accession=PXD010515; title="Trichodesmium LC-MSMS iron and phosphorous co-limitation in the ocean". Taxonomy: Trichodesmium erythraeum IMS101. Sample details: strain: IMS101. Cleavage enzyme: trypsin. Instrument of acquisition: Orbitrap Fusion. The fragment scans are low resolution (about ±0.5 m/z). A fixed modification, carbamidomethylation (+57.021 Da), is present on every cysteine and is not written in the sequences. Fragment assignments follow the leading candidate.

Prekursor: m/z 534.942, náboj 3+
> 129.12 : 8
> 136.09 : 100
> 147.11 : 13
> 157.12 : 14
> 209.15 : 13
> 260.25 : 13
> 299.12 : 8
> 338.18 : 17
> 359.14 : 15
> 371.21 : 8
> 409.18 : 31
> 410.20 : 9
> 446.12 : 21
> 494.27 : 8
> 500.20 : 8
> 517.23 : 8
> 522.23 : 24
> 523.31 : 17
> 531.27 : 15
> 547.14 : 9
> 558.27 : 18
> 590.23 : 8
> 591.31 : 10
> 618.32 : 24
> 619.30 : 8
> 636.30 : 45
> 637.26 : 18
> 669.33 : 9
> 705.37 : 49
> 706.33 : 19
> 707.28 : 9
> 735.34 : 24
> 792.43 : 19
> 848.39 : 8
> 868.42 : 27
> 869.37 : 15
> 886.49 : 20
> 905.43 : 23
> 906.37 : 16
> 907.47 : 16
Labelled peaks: 147.11 [y(1)] | 260.25 [y(2)] | 517.23 [y(4)] | 618.32 [y(5)] | 705.37 [y(6)] | 868.42 [y(7)] | 209.15 [b(2)] | 338.18 [b(3)] | 409.18 [b(4)] | 522.23 [b(5)] | 636.30 [b(6)] | 735.34 [b(7)] | 129.12 [y(1)-H2O] | 371.21 [y(3)-H2O] | 359.14 [b(7)-H2O 2+] | 494.27 [a(5)] | 136.09 [immonium Y] | 410.20 [b(4) M+1] | 637.26 [b(6) M+1] | 706.33 [y(6) M+1] | 869.37 [y(7) M+1]
Peptide: AHEAINVYSTQEIK 99%
Molecular formula: C70H111N19O24
Calculated mass: 1601.8049 Da
Backbone bonds with an ion: 11 of 13
Protein: Sulfate adenylyltransferase (sat, Q111K4)
Protein positions: 129-142
Neutral mass: 1601.804 Da
Order taken from the database: A1-H2, Q11-E12